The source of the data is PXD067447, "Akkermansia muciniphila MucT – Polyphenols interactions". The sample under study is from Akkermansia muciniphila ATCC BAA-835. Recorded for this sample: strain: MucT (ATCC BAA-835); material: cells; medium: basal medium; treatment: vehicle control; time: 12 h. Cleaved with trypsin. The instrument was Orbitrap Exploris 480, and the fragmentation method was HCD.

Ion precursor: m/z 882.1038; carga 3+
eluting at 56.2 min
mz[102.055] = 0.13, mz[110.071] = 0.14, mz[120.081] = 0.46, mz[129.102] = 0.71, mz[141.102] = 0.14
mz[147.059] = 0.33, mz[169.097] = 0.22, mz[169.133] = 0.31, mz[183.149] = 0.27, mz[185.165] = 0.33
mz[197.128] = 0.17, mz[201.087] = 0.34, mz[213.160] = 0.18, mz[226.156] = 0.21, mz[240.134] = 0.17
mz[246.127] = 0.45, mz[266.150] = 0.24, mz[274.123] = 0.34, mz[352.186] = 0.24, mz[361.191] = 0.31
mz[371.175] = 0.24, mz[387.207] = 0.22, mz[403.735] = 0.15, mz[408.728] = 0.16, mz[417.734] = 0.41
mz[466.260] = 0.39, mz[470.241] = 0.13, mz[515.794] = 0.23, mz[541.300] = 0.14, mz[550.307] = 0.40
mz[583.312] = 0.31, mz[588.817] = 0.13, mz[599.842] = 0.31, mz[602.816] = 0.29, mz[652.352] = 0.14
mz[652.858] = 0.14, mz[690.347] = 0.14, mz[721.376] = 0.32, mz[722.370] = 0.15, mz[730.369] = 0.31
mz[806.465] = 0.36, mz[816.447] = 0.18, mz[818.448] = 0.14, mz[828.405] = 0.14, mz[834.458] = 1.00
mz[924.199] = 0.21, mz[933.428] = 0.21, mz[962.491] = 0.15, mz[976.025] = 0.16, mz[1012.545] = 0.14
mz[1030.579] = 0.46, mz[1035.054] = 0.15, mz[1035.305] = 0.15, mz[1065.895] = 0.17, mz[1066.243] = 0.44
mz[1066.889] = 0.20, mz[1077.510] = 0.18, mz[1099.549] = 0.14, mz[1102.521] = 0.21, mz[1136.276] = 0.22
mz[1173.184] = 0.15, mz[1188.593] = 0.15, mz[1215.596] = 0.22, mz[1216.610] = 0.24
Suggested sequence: NAFLHFWDALPAALDSSLEEIER
Match confidence: possible, 60%
Other contenders: something unlisted, possible, 40%
Labelled peaks:
* 962.491 = y8+
* 1077.510 = y9+
* 730.369 = b6+
* 1102.521 = b9+
* 1215.596 = b10+
* 102.055 = E immonium
* 110.071 = H immonium
* 120.081 = F immonium
* 1216.610 = b10+ iso1